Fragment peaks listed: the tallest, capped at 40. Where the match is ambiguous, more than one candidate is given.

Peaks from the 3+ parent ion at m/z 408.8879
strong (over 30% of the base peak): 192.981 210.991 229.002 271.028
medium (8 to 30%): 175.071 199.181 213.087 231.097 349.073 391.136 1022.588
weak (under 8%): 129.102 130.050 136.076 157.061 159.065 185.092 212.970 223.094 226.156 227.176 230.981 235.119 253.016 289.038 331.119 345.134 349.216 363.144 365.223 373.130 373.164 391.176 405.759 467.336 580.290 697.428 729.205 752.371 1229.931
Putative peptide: DSPDLPKLKPD - probable, 90%
Molecular formula: C54H89N13O19 | Share of listed intensity explained: 13% | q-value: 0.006 | Protein match: Albumin (ALB, P02769) | Location: 132-142 | Measured neutral mass: 1223.642 Da | Residues whose order the peaks leave open: D1-S2, P3-D4, P6-K9, P10-D11
Fragment annotation:
a2 175.071
y2-H2O 213.087
y2 231.097
y6 2+ 349.216
y7 2+ 405.759
y6 697.428
y9 1022.588

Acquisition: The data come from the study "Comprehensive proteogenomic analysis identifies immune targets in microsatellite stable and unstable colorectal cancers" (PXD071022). The sample comes from Homo sapiens. Experimental condition: material: primary tumor tissue (colon); clinical group: colorectal adenocarcinoma; extract: HLA class I peptides (W6/32 immunoprecipitation). Protease: none. MS/MS acquired on Orbitrap Ascend.